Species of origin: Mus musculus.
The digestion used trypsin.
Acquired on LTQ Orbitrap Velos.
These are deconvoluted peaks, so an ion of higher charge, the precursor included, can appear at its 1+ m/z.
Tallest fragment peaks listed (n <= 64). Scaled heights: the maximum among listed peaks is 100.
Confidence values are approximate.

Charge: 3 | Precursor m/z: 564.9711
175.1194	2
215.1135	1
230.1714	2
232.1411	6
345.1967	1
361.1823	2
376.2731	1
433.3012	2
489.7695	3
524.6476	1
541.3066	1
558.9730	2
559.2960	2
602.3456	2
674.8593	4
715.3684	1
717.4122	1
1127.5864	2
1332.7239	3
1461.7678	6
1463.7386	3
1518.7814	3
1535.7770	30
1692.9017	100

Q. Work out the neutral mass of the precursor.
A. Mass (neutral) 1691.891 Da, computed as (m/z − 1.00728) × 3.

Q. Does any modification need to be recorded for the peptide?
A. Yes; a TMT 6/10/11-plex tag on the N-terminus and a TMT 6/10/11-plex tag on K6.

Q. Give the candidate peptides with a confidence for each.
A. (tmt)-DLQEMK(tmt)EEGR
Chance of being right: 0.99

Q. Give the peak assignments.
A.
1692.9017 precursor
232.1411 y2
1461.7678 b8
674.8593 y9²⁺
1332.7239 b7
489.7695 y6²⁺
1518.7814 b9
361.1823 y3
230.1714 whole tag
559.2960 precursor-NH3³⁺
602.3456 b6²⁺
175.1194 y1
558.9730 precursor-H2O³⁺
345.1967 b1
215.1135 y2-NH3

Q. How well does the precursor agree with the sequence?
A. Computed m/z 564.9712, giving -0.2 ppm error.